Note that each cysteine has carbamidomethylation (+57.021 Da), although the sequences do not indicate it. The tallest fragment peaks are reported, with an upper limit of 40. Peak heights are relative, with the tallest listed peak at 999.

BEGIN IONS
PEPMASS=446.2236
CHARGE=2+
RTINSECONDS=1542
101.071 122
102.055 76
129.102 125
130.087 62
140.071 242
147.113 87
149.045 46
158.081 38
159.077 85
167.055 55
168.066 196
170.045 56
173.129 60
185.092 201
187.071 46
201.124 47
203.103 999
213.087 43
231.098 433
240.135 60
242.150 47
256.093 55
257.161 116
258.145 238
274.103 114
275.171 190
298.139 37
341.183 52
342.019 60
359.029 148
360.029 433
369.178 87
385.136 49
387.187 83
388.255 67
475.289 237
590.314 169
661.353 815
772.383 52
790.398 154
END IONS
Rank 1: TEADSLQK
Probability: 99%
Mods: none
Molecular formula: C36H62N10O16
Calculated monoisotopic mass: 890.4345 Da
Error: -2.1 ppm
Cleavages seen: 7 of 7
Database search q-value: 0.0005
Observed mass: 890.433 Da
Stretches of unproven order: none
Fragment assignments: immonium Q at 101.071, immonium E at 102.055, y1-H2O at 129.102, y1-NH3 at 130.087, y1 at 147.113, internal AD-CO at 159.077, internal SL-CO at 173.129, internal AD at 187.071, internal SL at 201.124, a2 at 203.103, b2-H2O at 213.087, b2 at 231.098, internal LQ at 242.150, internal ADS-H2O at 256.093, y2-H2O at 257.161, y2-NH3 at 258.145, internal ADS at 274.103, y2 at 275.171, y7-NH3²⁺ at 387.187, y3 at 388.255, y4 at 475.289, y5 at 590.314, y6 at 661.353, y7-H2O at 772.383, y7 at 790.398

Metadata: Protease: trypsin. Instrument: Q Exactive; fragmentation: HCD.